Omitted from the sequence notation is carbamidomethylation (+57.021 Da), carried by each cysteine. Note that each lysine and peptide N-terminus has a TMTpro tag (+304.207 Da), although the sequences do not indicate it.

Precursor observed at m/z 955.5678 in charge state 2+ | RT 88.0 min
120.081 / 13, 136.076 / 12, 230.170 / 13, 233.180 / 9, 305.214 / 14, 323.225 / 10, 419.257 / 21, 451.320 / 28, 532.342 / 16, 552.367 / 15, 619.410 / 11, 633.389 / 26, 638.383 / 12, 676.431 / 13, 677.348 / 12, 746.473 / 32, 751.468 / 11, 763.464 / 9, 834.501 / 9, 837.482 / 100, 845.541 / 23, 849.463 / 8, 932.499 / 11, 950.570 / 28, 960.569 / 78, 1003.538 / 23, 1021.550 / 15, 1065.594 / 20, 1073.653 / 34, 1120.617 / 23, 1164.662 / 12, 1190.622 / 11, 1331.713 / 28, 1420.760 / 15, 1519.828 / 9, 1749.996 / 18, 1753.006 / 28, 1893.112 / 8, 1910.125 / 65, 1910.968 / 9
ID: NLTLVDLPGMTK
Match confidence: 0.99
PTMs: only the fixed ones; Monoisotopic mass: 1909.1204 Da; Observed mass: 1909.121 Da; Termini: one end was not made by the enzyme; Stretches of unproven order: P8-M10
Identified fragments: y1 (451.320); y2 (552.367); y5 (837.482); y6 (950.570); y7 (1065.594); y8 (1164.662); b1 (419.257); b2 (532.342); b3 (633.389); b4 (746.473); b5 (845.541); b6 (960.569); b7 (1073.653); prec (1910.125); intact tag (305.214)

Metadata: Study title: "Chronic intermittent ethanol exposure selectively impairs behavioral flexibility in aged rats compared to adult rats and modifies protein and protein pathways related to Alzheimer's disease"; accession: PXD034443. Sample from Rattus norvegicus. Sample details: material: hippocampus; time: aged (70 weeks old at start); tmt mix: ethanol gavage and water gavage rats; fraction: 15. The protease here was trypsin. Acquisition instrument: Q Exactive HF.